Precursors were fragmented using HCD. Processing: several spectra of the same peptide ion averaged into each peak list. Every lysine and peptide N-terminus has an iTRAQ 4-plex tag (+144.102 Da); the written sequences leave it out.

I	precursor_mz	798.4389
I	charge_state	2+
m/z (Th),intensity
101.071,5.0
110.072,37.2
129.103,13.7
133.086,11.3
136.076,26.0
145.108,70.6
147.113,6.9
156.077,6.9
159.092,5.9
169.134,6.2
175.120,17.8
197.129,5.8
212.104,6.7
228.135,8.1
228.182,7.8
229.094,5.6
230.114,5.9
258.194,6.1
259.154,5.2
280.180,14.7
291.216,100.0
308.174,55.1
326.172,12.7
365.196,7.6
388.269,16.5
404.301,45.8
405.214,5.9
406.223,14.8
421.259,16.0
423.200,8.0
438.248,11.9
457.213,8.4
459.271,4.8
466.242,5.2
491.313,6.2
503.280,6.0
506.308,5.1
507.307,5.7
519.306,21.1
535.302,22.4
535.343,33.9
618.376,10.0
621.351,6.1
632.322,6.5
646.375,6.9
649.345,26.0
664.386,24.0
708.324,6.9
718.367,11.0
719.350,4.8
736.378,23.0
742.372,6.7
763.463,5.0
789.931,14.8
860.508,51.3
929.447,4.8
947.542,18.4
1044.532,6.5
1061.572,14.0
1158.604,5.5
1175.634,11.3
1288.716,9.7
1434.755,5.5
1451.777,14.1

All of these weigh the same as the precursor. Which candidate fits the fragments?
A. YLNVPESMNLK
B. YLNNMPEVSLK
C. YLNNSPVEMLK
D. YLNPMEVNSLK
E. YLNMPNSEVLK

Option C.

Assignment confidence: almost certain, 99%
Ions assigned:
136.08	imm(Y)
145.11	whole tag
169.13	internal PV-CO
197.13	internal PV
228.14	internal LN
229.09	internal NN
280.18	a1
291.22	y1
308.17	b1
326.17	internal PVE
404.30	y2
421.26	b2
457.21	internal PVEM
507.31	a3
535.30	b3
535.34	y3
621.35	a4
632.32	b4-NH3
646.38	y4-H2O
649.35	b4
664.39	y4
718.37	b5-H2O
719.35	b5-NH3
736.38	b5
763.46	y5
789.93	prec-NH3²⁺
860.51	y6
947.54	y7
1158.60	y9-NH3
1175.63	y9
1288.72	y10